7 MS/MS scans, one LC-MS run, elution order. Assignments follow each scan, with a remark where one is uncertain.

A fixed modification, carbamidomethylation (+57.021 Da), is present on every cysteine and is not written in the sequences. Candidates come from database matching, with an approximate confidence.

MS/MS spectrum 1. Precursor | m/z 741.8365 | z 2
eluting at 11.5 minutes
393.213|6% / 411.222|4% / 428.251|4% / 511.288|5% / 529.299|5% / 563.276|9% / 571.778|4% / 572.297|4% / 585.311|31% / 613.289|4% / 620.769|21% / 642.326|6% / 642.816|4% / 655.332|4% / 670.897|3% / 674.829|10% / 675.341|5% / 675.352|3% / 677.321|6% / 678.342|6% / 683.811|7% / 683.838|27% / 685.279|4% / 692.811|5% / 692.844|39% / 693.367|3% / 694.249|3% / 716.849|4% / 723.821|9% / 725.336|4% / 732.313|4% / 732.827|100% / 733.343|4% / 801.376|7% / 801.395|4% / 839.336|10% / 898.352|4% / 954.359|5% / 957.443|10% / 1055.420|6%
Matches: no reliable match

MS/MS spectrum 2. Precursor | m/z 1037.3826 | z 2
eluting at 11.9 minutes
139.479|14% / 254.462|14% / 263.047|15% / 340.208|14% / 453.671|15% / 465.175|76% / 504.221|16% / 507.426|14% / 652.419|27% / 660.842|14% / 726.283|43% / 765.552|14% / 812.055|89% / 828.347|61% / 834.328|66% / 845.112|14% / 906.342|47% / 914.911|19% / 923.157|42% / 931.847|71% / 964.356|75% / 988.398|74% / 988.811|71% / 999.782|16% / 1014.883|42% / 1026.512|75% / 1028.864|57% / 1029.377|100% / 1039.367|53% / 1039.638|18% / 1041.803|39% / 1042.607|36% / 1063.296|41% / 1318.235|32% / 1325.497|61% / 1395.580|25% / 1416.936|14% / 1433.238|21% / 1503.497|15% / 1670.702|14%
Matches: none found

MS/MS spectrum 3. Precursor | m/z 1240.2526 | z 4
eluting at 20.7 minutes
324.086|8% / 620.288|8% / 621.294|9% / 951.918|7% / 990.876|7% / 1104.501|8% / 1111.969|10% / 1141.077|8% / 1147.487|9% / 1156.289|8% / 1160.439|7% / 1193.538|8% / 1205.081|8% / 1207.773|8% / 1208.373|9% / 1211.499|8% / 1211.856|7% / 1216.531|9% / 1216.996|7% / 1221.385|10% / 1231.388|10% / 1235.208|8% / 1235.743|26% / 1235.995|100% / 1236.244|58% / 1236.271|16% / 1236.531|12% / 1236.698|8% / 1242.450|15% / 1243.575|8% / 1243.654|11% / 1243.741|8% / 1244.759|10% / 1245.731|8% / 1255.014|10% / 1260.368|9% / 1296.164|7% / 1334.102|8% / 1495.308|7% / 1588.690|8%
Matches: unidentified

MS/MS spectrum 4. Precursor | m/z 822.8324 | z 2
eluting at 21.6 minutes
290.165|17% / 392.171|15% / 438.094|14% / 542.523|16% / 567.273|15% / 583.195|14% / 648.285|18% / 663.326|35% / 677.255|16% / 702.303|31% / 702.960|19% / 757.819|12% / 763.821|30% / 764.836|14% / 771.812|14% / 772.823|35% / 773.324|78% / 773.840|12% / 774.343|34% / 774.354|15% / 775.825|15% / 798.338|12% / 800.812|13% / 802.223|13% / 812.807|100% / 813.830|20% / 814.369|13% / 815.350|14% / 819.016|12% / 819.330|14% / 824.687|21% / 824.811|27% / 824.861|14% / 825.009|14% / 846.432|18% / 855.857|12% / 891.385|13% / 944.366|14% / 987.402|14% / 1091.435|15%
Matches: none found

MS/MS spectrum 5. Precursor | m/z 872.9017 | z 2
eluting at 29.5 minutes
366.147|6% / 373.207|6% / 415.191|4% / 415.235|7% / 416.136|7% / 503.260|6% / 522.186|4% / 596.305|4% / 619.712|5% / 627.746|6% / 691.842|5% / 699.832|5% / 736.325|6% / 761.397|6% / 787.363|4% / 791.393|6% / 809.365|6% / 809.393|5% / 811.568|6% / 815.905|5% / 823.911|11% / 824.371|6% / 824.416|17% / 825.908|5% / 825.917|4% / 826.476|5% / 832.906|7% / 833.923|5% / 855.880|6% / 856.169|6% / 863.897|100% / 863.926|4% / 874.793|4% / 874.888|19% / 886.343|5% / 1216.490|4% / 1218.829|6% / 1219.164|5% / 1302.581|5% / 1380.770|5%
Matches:
1. ARTSST(ph)DEVLSLEEK: 20%
2. ARTSSTDEVLS(ph)LEEK: 10%
3. ARTSS(ph)TDEVLSLEEK: 5%
4. ARTS(ph)STDEVLSLEEK: 5%
The doubt is over which residue is modified.
Interpreted peaks for the first candidate: 863.897: prec-H2O++, 824.416: prec-H3PO4++ 13C, 823.911: prec-H3PO4++, 503.260: b5

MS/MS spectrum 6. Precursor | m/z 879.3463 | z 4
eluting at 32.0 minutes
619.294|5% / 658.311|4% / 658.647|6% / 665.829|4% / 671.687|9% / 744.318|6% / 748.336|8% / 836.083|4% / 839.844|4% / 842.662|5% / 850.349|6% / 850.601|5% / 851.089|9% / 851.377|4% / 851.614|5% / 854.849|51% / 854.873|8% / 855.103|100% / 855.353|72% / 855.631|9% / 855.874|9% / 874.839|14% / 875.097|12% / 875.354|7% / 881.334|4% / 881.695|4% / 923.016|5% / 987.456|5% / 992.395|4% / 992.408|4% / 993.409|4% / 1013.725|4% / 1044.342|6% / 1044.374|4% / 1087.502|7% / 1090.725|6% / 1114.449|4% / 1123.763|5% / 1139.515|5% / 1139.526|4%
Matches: unknown

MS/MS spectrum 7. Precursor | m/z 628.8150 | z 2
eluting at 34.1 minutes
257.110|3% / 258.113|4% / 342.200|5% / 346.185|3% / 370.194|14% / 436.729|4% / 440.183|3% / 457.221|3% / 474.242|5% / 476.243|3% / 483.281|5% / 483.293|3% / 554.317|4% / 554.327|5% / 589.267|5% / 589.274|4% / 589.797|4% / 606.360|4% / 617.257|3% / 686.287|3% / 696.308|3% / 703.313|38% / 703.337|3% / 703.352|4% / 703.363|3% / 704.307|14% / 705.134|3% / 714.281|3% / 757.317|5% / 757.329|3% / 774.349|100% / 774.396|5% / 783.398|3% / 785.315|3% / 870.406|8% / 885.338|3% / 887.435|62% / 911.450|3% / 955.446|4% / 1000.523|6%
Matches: unknown

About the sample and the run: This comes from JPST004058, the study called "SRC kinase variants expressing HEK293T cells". Source organism: Homo sapiens. Sample details: strain: HEK293T; material: cell lysate; extract: TiO2 phosphopeptide enrichment. Digestion was done with trypsin.